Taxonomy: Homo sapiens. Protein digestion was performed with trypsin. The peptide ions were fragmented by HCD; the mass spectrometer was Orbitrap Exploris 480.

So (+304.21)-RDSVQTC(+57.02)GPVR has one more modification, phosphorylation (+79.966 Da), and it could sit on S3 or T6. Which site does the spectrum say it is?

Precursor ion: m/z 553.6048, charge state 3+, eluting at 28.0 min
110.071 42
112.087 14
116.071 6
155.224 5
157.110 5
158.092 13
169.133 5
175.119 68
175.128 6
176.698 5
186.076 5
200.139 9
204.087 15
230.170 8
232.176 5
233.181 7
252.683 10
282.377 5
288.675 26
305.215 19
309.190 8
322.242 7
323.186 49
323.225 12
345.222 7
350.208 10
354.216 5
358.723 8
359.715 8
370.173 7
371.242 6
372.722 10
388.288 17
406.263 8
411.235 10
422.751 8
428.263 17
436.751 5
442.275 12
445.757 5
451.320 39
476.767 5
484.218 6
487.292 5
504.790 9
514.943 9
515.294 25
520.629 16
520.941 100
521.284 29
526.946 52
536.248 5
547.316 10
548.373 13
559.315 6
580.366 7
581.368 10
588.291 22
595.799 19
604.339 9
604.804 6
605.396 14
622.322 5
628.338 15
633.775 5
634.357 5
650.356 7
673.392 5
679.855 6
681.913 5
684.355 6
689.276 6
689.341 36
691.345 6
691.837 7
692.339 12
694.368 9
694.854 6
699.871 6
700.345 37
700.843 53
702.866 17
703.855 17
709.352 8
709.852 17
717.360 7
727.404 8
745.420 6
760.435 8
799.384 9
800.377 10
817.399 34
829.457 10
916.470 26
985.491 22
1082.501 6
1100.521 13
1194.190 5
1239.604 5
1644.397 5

y6 at 689.341, y7 at 817.399 and y8 at 916.470 will fit S3 but will not fit T6. The site is S3: (+304.21)-RDS(+79.97)VQTC(+57.02)GPVR.

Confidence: confident
Ions assigned:
m/z 112.087: immonium R-NH3
m/z 157.110: y1-H2O
m/z 158.092: y1-NH3
m/z 175.119: y1
m/z 288.675: b2++
m/z 305.215: tag ion
m/z 323.186: b3-H3PO4++
m/z 354.216: y3-NH3
m/z 371.242: y3
m/z 372.722: b4-H3PO4++
m/z 411.235: y4-NH3
m/z 428.263: y4
m/z 436.751: b5-H3PO4++
m/z 520.941: parent-H3PO4+++
m/z 559.315: b2-NH3
m/z 588.291: y5
m/z 595.799: b8-H3PO4++
m/z 689.341: y6
m/z 799.384: y7-H2O
m/z 800.377: y7-NH3
m/z 817.399: y7
m/z 916.470: y8
m/z 985.491: y9-H3PO4
m/z 1100.521: y10-H3PO4